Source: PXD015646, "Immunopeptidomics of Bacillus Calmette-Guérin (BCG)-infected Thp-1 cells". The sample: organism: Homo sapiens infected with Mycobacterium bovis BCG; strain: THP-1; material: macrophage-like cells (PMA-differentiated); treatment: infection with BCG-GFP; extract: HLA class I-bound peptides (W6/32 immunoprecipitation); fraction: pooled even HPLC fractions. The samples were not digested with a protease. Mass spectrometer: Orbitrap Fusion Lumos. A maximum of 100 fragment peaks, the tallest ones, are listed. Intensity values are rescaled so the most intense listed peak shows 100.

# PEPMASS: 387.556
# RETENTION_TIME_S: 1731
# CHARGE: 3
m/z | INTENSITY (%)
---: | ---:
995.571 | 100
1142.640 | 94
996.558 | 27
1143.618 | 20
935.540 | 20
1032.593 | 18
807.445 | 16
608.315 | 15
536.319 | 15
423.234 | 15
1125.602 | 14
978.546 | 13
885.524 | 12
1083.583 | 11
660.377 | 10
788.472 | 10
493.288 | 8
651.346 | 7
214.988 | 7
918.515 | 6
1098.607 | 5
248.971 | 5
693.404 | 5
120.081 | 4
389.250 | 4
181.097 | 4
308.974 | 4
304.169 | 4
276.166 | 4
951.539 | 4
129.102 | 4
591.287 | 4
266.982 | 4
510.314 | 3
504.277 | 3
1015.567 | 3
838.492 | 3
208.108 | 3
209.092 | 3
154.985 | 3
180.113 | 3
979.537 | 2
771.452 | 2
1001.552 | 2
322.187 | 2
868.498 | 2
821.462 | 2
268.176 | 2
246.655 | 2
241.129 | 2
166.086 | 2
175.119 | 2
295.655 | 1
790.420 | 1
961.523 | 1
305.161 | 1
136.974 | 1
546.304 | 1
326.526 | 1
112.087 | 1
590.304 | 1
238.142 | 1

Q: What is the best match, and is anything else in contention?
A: QPKRDLTRF (confidence 99%)

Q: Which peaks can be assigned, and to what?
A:
- 995.571: b8
- 935.540: y7
- 1032.593: y8
- 807.445: y6
- 608.315: b5-17
- 536.319: y4
- 423.234: y3
- 978.546: b8-17
- 493.288: b4-17
- 651.346: y5
- 918.515: y7-17
- 120.081: Imm-F
- 304.169: b5-18^2
- 510.314: b4
- 1015.567: y8-17
- 208.108: b2-18
- 209.092: b2-17
- 322.187: y2
- 821.462: b7-18
- 246.655: b4-18^2
- 166.086: y1
- 790.420: y6-17
- 305.161: y2-17
- 112.087: Imm-R-17

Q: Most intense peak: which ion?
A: The peak at m/z 995.571 comes from b8, that is, the first 8 residues (QPKRDLTR), charge 1+.